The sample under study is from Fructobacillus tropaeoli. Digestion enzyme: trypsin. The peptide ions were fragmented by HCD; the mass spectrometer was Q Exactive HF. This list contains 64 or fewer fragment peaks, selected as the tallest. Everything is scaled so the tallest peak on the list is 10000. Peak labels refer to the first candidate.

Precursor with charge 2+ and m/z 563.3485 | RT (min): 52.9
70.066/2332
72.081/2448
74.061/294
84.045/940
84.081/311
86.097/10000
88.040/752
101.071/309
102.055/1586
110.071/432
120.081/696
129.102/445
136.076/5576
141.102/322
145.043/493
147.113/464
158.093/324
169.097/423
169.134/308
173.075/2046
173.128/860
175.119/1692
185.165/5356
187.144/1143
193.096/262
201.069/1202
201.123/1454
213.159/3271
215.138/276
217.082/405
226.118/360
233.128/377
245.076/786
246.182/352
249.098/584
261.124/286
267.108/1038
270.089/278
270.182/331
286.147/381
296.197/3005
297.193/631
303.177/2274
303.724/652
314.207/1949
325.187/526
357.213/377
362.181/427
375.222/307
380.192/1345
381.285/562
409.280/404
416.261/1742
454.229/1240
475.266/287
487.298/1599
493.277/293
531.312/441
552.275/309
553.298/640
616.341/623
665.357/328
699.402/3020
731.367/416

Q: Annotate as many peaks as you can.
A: 70.066 immonium P; 72.081 immonium V; 74.061 immonium T; 84.045 immonium E-H2O; 84.081 immonium K-NH3; 86.097 immonium L/I; 102.055 immonium E; 129.102 y1-H2O; 141.102 internal PA-CO; 147.113 y1; 169.097 internal PA; 173.128 internal VT-CO; 185.165 a2; 187.144 internal TI-CO; 201.123 internal VT; 213.159 b2; 215.138 internal TI; 226.118 internal PAG; 246.182 y2; 296.197 b3-H2O; 314.207 b3; 325.187 internal PAGV; 357.213 y3-H2O; 375.222 y3; 409.280 b4-H2O; 454.229 internal PAGVE; 531.312 y5; 553.298 internal PAGVEV; 699.402 y7

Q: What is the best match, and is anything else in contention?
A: IVTIPAGVEVK
Probability correct: 99%